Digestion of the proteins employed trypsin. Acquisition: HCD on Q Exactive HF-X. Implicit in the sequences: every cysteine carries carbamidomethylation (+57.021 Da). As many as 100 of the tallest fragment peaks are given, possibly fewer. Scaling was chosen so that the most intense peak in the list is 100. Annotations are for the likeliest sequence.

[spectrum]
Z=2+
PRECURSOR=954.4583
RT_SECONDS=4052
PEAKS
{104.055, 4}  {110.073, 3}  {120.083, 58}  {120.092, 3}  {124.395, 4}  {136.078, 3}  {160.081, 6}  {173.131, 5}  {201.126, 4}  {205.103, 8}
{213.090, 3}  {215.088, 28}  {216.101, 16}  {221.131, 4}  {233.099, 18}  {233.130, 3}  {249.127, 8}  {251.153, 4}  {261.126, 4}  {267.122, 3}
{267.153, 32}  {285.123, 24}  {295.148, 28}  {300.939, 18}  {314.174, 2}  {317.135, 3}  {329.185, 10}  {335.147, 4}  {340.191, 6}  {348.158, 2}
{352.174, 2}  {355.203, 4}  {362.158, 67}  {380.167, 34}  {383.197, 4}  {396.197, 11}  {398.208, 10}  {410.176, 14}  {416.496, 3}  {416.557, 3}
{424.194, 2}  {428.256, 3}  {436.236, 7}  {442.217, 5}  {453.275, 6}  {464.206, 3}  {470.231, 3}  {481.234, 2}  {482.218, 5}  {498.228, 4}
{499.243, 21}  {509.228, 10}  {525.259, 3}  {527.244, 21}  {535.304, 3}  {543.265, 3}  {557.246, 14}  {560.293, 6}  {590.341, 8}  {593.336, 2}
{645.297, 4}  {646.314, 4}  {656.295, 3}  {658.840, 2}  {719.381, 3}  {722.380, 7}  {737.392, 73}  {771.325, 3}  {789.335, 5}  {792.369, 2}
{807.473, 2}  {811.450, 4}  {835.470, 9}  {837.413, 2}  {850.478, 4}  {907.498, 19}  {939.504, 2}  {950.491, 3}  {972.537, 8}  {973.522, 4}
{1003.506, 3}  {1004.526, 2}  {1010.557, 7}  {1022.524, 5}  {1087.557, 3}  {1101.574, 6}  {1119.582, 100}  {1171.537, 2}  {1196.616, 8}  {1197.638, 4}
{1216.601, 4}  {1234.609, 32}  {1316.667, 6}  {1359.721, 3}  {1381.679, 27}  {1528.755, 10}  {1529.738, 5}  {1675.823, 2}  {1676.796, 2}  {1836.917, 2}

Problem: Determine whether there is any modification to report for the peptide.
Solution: Nope.

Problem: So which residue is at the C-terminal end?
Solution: E, glutamate.

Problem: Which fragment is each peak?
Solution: 285.123 = y2 +HE, 398.208 = y3 +L, 737.392 = y6 +PLE, 850.478 = y7 +L, 907.498 = y8 +G, 1022.524 = y9 +D, 1119.582 = y10 +P, 560.293 = y10++, 1234.609 = y11 +D, 1381.679 = y12 +F, 1528.755 = y13 +F, 1675.823 = y14 +F, 233.099 = b2 +MT, 380.167 = b3 +F, 527.244 = b4 +F, 789.335 = b6 +FD, 1171.537 = b10, 719.381 = y6-H2O, 1004.526 = y9-H2O, 1101.574 = y10-H2O, 1216.601 = y11-H2O, 215.088 = b2-H2O, 362.158 = b3-H2O, 509.228 = b4-H2O, 656.295 = b5-H2O, 771.325 = b6-H2O, 205.103 = a2, 352.174 = a3, 499.243 = a4, 213.090 = int DP, 221.131 = int TF-CO, 249.127 = int TF, 251.153 = int LH, 267.153 = int FF-CO, 295.148 = int FF, 340.191 = int PLE, 383.197 = int PDGL, 396.197 = int TFF, 410.176 = int FFD, 442.217 = int FFF, 453.275 = int LPLE, 543.265 = int TFFF, 557.246 = int FFFD, 593.336 = int PDGLPL, 104.055 = Imm-M, 110.073 = Imm-H, 120.083 = Imm-F

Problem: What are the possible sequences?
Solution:
1. MTFFFDPDGLPLELHE (almost certain, 99%)

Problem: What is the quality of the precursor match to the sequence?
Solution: Theoretical m/z 954.4478; mass error +11.0 ppm.